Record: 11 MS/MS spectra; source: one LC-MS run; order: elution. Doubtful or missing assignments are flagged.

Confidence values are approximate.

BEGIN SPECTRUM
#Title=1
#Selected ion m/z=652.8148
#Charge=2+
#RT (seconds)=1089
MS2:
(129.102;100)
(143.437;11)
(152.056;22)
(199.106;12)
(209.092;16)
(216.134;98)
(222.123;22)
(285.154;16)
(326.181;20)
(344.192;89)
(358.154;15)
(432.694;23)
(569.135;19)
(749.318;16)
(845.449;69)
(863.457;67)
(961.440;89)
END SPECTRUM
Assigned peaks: 432.69 -> y8^2, 961.44 -> y9, 216.13 -> b2, 344.19 -> b3, 129.10 -> y1-18, 749.32 -> y7-18, 863.46 -> y9-98, 199.11 -> b2-17, 326.18 -> b3-18
ID: SKQPPPASS[Phospho]PTK (prob. 45%); or SKQPPPAS[Phospho]SPTK (prob. 30%); or SKQPPPASSPT[Phospho]K (prob. 20%)
Positional isomers that this scan does not fully resolve.
Precursor neutral mass: 1303.615 Da

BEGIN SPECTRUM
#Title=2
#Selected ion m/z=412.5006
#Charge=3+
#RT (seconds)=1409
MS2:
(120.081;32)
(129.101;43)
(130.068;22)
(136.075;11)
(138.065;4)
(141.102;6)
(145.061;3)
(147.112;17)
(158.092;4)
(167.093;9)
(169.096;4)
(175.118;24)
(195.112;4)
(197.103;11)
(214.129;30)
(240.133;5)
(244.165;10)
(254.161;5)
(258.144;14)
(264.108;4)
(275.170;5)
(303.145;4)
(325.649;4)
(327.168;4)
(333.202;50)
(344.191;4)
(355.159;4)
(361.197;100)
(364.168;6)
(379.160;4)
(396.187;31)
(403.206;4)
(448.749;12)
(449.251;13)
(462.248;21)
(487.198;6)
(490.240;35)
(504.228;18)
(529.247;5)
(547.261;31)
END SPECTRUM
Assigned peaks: 147.11 -> y1, 275.17 -> y2, 214.13 -> b2, 361.20 -> b3, 490.24 -> b4, 547.26 -> b5, 129.10 -> y1-18, 258.14 -> y2-17, 344.19 -> y3-98, 197.10 -> b2-17, 529.25 -> b5-18, 333.20 -> a3, 462.25 -> a4, 145.06 -> GS internal, 120.08 -> imm F
ID: RGFEGSC[Carbamidomethyl]S[Phospho]QK (prob. 65%); or RGFEGS[Phospho]C[Carbamidomethyl]SQK (prob. 30%)
Positional isomers that this scan does not fully resolve.
Precursor neutral mass: 1234.480 Da

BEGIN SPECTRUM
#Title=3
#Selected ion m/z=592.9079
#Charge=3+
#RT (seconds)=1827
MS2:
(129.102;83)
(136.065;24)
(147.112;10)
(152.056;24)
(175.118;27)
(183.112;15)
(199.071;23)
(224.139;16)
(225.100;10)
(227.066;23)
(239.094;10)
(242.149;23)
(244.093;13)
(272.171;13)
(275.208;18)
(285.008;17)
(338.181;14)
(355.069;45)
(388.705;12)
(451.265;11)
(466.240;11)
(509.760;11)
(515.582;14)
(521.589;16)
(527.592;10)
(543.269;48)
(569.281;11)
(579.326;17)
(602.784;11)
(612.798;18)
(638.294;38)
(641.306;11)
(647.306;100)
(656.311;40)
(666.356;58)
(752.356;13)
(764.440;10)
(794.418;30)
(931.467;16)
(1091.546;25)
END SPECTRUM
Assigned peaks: 175.12 -> y1, 338.18 -> y2, 451.27 -> y3, 579.33 -> y4, 666.36 -> y5, 794.42 -> y6, 931.47 -> y7, 466.24 -> y7^2, 509.76 -> y8^2, 388.71 -> y6-18^2, 569.28 -> y9-18^2, 612.80 -> y10-98^2, 656.31 -> y11-98^2
ID: S[Phospho]SLSS[Phospho]HSHQSQIYR (prob. 30%); or S[Phospho]SLSSHS[Phospho]HQSQIYR (prob. 30%); or SS[Phospho]LSSHS[Phospho]HQSQIYR (prob. 20%); or SS[Phospho]LSS[Phospho]HSHQSQIYR (prob. 15%)
Positional isomers that this scan does not fully resolve.
Precursor neutral mass: 1775.702 Da

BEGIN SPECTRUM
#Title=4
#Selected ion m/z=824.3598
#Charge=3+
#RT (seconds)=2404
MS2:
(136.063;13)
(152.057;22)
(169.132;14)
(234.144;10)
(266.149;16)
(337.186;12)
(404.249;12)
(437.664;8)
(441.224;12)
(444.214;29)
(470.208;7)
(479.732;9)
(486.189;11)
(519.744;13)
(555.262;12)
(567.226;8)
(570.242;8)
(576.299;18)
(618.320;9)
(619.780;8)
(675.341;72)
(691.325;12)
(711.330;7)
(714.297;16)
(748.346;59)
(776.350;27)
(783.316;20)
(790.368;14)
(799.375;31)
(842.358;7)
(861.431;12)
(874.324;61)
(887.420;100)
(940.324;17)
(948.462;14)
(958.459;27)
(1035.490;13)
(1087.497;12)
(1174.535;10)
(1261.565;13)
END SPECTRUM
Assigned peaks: 618.32 -> y6, 675.34 -> y7, 790.37 -> y8, 887.42 -> y9, 444.21 -> y9^2, 958.46 -> y10, 479.73 -> y10^2, 1087.50 -> y11, 1174.54 -> y12, 1261.57 -> y13, 799.38 -> y17^2, 567.23 -> b5, 714.30 -> b6, 874.32 -> b7, 437.66 -> b7^2, 486.19 -> b8^2, 570.24 -> b10^2, 776.35 -> b7-98, 266.15 -> PPA internal, 337.19 -> PPAA internal
ID: RAS[Phospho]TAFC[Carbamidomethyl]PPAASSEAPDGPSSTAR (prob. 70%); or RAST[Phospho]AFC[Carbamidomethyl]PPAASSEAPDGPSSTAR (prob. 25%)
Positional isomers that this scan does not fully resolve.
Precursor neutral mass: 2470.058 Da

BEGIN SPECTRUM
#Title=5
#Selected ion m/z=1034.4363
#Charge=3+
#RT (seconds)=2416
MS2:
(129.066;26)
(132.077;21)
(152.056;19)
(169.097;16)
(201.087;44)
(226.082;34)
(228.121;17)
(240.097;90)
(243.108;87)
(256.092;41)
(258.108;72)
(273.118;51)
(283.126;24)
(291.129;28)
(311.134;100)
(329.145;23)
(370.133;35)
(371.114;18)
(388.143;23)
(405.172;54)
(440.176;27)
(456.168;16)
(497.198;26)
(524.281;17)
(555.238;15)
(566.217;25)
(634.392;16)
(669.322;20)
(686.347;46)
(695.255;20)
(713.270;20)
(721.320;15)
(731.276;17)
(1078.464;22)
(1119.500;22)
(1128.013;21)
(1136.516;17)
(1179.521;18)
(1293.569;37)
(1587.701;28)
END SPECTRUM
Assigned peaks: 291.13 -> y3, 405.17 -> y4, 686.35 -> y7, 1078.46 -> y11, 258.11 -> b2, 329.15 -> b3, 731.28 -> b7, 273.12 -> y3-18, 388.14 -> y4-17, 669.32 -> y7-17, 240.10 -> b2-18, 311.13 -> b3-18, 440.18 -> b4-18, 497.20 -> b5-18, 713.27 -> b7-18, 169.10 -> PA internal, 201.09 -> AE internal, 243.11 -> NQ internal, 524.28 -> PALNQ internal
ID: EQAEGSEPTSGTEGPEHSVNGPAS[Phospho]PALNQGS (prob. 30%); or EQAEGSEPTS[Phospho]GTEGPEHSVNGPASPALNQGS (prob. 10%); or EQAEGSEPTSGTEGPEHS[Phospho]VNGPASPALNQGS (prob. 10%); or EQAEGSEPTSGT[Phospho]EGPEHSVNGPASPALNQGS (prob. 5%)
Positional isomers that this scan does not fully resolve.
Precursor neutral mass: 3100.287 Da

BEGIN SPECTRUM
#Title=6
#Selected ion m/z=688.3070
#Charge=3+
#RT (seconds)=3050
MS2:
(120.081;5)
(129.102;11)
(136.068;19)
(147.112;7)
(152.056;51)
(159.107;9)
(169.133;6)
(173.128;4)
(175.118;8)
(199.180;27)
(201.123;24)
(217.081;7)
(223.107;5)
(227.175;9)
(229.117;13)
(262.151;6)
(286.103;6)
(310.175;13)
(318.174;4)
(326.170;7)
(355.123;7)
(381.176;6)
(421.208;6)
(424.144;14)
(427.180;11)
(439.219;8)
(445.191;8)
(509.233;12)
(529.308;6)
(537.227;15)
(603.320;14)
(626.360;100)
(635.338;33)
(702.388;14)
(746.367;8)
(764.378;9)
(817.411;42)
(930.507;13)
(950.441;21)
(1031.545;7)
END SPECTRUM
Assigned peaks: 147.11 -> y1, 310.18 -> y2, 439.22 -> y3, 635.34 -> y5, 318.17 -> y5^2, 764.38 -> y6, 950.44 -> y8, 227.18 -> b2, 129.10 -> y1-18, 421.21 -> y3-18, 746.37 -> y6-18, 199.18 -> a2, 326.17 -> EPV internal
ID: LLESS[Phospho]LSSSEGEEPVEYK (prob. 20%); or LLES[Phospho]SLSSSEGEEPVEYK (prob. 20%); or LLESSLS[Phospho]SSEGEEPVEYK (prob. 20%); or LLESSLSS[Phospho]SEGEEPVEYK (prob. 15%)
Positional isomers that this scan does not fully resolve.
Precursor neutral mass: 2061.899 Da

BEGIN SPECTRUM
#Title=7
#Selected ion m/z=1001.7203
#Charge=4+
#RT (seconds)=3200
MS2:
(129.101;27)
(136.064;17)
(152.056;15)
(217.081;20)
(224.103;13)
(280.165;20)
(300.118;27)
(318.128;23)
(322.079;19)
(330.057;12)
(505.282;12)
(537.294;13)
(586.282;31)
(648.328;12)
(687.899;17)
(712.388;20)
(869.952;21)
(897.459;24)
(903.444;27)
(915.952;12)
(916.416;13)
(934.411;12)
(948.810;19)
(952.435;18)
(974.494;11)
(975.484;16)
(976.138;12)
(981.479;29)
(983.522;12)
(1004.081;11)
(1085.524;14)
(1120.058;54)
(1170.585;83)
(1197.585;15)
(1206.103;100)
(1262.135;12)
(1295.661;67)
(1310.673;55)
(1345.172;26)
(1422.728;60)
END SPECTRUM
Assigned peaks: 1085.52 -> y11, 1295.66 -> y13, 648.33 -> y13^2, 712.39 -> y14^2, 869.95 -> y17^2, 983.52 -> y19^2, 1120.06 -> y22^2, 1170.59 -> y23^2, 1206.10 -> y24^2, 981.48 -> y29^3, 217.08 -> b2, 318.13 -> b3, 934.41 -> b9, 129.10 -> y1-18, 974.49 -> y19-18^2, 1197.59 -> y24-17^2, 1422.73 -> y29-98^2, 300.12 -> b3-18, 322.08 -> PGS[Phospho] internal
ID: SETLTSEDAQPGS[Phospho]PLATGTDQVSLDKPLSSAAHLDDAAK (prob. 85%)
Mods: phosphorylation on S13
Intensity explained: 61%
Precursor neutral mass: 4002.852 Da

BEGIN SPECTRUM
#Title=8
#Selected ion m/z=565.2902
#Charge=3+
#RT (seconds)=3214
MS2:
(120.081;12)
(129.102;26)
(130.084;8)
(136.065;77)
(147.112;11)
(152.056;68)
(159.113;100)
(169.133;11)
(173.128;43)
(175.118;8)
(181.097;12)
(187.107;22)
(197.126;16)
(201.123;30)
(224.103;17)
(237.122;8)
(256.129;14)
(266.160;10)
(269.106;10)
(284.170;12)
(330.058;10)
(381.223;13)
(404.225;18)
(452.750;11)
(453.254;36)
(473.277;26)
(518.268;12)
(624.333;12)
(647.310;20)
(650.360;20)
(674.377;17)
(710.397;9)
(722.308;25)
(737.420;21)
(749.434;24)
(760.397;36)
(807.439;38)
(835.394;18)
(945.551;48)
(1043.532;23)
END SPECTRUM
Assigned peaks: 147.11 -> y1, 284.17 -> y2, 518.27 -> y4, 647.31 -> y5, 760.40 -> y6, 722.31 -> b6, 835.39 -> b7, 129.10 -> y1-18, 130.08 -> y1-17, 266.16 -> y2-18, 624.33 -> b6-98, 737.42 -> b7-98, 120.08 -> imm F
ID: KVS[Phospho]PTEIVLESFHK (prob. 95%)
Mods: phosphorylation on S3
Intensity explained: 24%
Precursor neutral mass: 1692.849 Da

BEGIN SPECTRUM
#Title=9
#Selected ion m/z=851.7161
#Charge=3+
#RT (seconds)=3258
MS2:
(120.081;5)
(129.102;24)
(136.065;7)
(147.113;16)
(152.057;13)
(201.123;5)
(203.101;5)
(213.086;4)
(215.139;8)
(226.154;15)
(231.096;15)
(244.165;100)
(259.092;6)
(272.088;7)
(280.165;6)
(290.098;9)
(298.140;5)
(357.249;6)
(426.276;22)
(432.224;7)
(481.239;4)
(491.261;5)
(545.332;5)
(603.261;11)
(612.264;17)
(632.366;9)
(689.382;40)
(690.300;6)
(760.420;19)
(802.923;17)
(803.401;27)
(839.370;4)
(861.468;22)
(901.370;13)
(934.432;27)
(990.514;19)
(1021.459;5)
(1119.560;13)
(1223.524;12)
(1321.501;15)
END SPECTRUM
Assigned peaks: 147.11 -> y1, 244.17 -> y2, 357.25 -> y3, 545.33 -> y5, 632.37 -> y6, 689.38 -> y7, 760.42 -> y8, 861.47 -> y9, 990.51 -> y10, 1119.56 -> y11, 901.37 -> b7, 1321.50 -> b11, 129.10 -> y1-18, 226.15 -> y2-18, 426.28 -> y4-18, 432.22 -> b4-98, 934.43 -> b8-98, 1021.46 -> b9-98, 1223.52 -> b11-98, 612.26 -> b11-98^2, 201.12 -> SI internal, 203.10 -> ET-28 internal, 213.09 -> ET-18 internal, 231.10 -> ET internal, 259.09 -> EE internal, 272.09 -> SSD-18 internal, 290.10 -> SSD internal, 120.08 -> imm F
ID: SFS[Phospho]KEELMSSDLEETAGSTSIPK (prob. 55%); or S[Phospho]FSKEELMSSDLEETAGSTSIPK (prob. 45%)
Positional isomers that this scan does not fully resolve.
Precursor neutral mass: 2552.126 Da

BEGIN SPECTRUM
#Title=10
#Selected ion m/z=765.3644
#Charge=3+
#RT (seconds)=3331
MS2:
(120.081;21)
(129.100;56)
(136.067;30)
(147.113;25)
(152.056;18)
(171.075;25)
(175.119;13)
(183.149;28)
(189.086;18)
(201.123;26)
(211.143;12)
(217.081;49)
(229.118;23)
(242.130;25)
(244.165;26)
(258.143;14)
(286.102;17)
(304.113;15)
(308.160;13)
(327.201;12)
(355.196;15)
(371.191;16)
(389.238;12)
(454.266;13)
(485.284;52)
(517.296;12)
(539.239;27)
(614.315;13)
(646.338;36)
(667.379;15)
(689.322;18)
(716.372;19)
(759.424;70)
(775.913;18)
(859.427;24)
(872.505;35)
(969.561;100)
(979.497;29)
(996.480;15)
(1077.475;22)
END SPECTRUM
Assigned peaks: 147.11 -> y1, 389.24 -> y3, 517.30 -> y4, 646.34 -> y5, 759.42 -> y6, 872.51 -> y7, 969.56 -> y8, 485.28 -> y8^2, 217.08 -> b2, 304.11 -> b3, 258.14 -> y2-18, 286.10 -> b3-18, 614.32 -> b6-98, 189.09 -> a2, 183.15 -> PL-28 internal, 211.14 -> PL internal, 371.19 -> LEQ internal
ID: TDSVKT[Phospho]PESEGNPLLEQLEK (prob. 75%); or TDSVKTPES[Phospho]EGNPLLEQLEK (prob. 20%)
Positional isomers that this scan does not fully resolve.
Precursor neutral mass: 2293.071 Da

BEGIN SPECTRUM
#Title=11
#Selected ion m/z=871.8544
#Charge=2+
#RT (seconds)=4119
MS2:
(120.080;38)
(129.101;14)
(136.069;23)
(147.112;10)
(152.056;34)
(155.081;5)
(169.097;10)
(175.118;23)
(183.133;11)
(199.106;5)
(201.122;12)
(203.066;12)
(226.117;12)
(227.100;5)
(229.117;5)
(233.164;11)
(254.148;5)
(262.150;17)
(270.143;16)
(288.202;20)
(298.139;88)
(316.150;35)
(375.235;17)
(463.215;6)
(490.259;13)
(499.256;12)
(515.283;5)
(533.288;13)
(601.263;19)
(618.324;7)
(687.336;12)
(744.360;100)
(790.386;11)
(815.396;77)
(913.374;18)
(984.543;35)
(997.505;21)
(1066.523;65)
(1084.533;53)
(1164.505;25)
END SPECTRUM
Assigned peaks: 175.12 -> y1, 262.15 -> y2, 375.24 -> y3, 490.26 -> y4, 618.32 -> y5, 913.37 -> y8, 203.07 -> b2, 316.15 -> b3, 463.22 -> b4, 687.34 -> y6-98, 744.36 -> y7-98, 815.40 -> y8-98, 298.14 -> b3-18, 201.12 -> SL internal, 229.12 -> DL internal, 120.08 -> imm F
ID: DSLFS[Phospho]SLAGS[Phospho]QDLSR (prob. 70%); or DSLFSS[Phospho]LAGS[Phospho]QDLSR (prob. 30%)
Positional isomers that this scan does not fully resolve.
Precursor neutral mass: 1741.694 Da

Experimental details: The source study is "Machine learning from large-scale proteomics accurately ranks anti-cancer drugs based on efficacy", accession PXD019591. Biological source: Homo sapiens. The sample: material: cancer cell line. The sample was digested using trypsin. Acquisition was done on Q Exactive Plus.